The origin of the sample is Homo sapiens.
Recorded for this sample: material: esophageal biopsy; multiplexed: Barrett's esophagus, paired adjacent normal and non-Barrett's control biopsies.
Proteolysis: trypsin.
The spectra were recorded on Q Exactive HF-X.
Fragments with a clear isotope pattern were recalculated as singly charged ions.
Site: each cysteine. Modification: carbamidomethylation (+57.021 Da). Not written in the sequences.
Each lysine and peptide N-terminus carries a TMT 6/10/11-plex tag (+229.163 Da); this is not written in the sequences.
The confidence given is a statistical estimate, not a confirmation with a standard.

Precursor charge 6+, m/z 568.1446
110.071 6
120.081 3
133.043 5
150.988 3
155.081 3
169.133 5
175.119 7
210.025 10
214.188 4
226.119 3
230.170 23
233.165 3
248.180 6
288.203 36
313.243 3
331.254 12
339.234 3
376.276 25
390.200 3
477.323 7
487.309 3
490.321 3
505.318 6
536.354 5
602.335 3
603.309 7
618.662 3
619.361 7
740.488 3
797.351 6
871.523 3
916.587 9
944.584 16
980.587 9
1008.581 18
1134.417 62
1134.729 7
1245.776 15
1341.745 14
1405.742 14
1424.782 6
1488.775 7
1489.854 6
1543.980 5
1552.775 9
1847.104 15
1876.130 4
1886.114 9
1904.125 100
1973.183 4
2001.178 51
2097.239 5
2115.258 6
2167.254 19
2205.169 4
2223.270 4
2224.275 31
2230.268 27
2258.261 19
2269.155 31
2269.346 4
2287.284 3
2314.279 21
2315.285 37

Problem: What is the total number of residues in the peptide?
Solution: It contains 20 residues.

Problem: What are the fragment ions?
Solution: 376.276: y1, 505.318: y2, 619.361: y3, 390.200: y4++, 1245.776: b5, 1489.854: b7, 1847.104: b8, 1904.125: b9, 2001.178: b10, 2258.261: b12, 2315.285: b13, 487.309: y2-H2O, 602.335: y3-NH3, 1886.114: b9-H2O, 1876.130: a9, 1973.183: a10, 2230.268: a12, 2287.284: a13, 133.043: imm. C(cam), 230.170: whole tag

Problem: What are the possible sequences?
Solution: KKGEDEDKGPPCGPVNCNEK
P(correct): 0.99

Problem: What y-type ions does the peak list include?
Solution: y1, y2, y3 and y4.

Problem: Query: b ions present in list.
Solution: b5, b7, b8, b9, b10, b12 and b13.

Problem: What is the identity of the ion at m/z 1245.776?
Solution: m/z 1245.776 is identified as b5, representing the first 5 residues (KKGED), charge 1+.